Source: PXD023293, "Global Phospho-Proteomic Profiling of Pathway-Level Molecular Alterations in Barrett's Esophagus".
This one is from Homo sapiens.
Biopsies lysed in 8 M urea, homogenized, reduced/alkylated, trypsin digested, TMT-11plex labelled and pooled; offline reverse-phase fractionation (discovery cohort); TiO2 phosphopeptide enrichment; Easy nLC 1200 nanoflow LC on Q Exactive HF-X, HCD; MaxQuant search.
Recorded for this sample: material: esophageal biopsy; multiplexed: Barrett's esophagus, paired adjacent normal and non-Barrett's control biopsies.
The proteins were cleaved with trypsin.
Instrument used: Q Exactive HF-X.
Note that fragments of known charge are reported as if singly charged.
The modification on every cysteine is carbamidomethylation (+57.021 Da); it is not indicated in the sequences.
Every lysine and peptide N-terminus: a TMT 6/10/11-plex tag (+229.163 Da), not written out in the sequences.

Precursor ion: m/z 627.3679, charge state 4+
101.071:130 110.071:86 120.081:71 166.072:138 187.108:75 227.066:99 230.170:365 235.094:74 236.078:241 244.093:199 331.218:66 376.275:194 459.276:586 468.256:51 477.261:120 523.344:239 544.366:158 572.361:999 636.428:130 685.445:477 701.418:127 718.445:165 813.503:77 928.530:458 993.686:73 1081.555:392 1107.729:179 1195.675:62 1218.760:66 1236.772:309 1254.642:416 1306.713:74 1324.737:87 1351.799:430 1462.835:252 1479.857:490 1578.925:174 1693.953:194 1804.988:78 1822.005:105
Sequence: TQLLQDVQDENKLFK (secure)
Mods: only the fixed ones
Formula: C104[13C]12H191N24[15N]3O33
Error: +0.5 ppm
Matched intensity: 75%
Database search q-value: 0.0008
Protein match: Kinectin (KTN1, Q86UP2)
Position in protein: 960-974
Organism: Homo sapiens
Stretches of unproven order: none
Ions assigned: 101.071 = imm. Q; 120.081 = imm. F; 230.170 = intact tag; 244.093 = internal QD; 331.218 = b1; 376.275 = y1; 459.276 = b2; 523.344 = y2; 544.366 = a3; 572.361 = b3; 636.428 = y3; 685.445 = b4; 813.503 = b5; 928.530 = b6; 993.686 = y4; 1107.729 = y5; 1218.760 = y6-H2O; 1236.772 = y6; 1351.799 = y7; 1462.835 = y8-NH3; 1479.857 = y8; 1578.925 = y9; 1693.953 = y10; 1804.988 = y11-NH3; 1822.005 = y11